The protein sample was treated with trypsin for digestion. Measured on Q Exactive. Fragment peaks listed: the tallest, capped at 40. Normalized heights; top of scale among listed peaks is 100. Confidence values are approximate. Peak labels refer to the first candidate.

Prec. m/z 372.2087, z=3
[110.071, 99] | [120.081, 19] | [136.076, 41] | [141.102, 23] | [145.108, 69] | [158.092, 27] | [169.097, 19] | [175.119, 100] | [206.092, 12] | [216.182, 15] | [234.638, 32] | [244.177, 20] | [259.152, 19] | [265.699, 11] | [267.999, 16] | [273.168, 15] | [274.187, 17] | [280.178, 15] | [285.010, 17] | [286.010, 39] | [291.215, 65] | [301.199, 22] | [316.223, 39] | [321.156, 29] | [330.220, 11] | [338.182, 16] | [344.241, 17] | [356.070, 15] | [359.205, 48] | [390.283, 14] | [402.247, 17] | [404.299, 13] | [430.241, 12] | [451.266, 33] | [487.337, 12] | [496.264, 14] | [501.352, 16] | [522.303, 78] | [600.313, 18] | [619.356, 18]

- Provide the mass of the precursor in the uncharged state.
  That works out to 1113.604 Da: (m/z − 1.00728) × 3.

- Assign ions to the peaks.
  110.071: imm. H, 136.076: imm. Y, 141.102: internal-PA-CO, 145.108: cleaved tag, 158.092: y1-NH3, 169.097: internal-PA, 175.119: y1, 216.182: a1, 244.177: b1, 321.156: y2-NH3, 338.182: y2, 359.205: b2, 451.266: y3, 496.264: b3, 522.303: y4, 619.356: y5

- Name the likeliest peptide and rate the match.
  [iTRAQ4plex]-VDHPALYR [99%]

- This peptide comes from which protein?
  Mitochondrial tRNA-specific 2-thiouridylase 1 (Trmu, Q9DAT5), residues 295 to 302.